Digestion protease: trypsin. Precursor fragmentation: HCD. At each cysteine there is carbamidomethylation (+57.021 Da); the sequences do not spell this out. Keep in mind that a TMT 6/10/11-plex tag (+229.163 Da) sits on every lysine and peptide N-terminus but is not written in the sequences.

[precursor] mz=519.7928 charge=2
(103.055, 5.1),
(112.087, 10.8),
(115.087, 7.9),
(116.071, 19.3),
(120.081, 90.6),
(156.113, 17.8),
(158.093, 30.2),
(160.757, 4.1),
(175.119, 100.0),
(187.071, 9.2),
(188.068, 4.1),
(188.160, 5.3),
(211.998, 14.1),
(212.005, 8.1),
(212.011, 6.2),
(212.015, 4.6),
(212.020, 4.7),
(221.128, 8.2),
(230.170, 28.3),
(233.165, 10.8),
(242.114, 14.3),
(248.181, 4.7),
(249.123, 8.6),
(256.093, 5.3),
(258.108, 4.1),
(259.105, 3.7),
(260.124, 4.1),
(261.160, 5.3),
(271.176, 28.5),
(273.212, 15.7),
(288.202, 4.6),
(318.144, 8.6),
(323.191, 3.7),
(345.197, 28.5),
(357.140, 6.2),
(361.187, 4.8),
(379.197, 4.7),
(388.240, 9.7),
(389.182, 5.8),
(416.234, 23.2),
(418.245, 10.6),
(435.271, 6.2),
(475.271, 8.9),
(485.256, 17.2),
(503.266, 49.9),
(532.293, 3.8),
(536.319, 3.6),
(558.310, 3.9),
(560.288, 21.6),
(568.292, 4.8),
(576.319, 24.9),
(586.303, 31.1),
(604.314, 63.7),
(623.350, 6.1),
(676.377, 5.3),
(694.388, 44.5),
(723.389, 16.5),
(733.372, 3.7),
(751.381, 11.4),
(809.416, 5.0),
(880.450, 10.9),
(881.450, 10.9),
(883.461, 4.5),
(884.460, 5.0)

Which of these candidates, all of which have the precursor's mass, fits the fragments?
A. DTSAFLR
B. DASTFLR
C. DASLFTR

B; DASTFLR. In terms of matched b and y ions, the counts are 7 for A, 11 for B and 7 for C.

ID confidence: 99%
Labelled peaks:
112.087  immonium R-NH3
120.081  immonium F
158.093  y1-NH3
175.119  y1
221.128  int. TF-CO
230.170  cleaved tag
233.165  int. FL-CO
242.114  int. AST-H2O
249.123  int. TF
260.124  int. AST
261.160  int. FL
271.176  y2-NH3
288.202  y2
345.197  b1
388.240  a2
416.234  b2
418.245  y3-NH3
435.271  y3
475.271  a3
485.256  b3-H2O
503.266  b3
536.319  y4
576.319  a4
586.303  b4-H2O
604.314  b4
623.350  y5
676.377  y6-H2O
694.388  y6
723.389  a5
733.372  b5-H2O
751.381  b5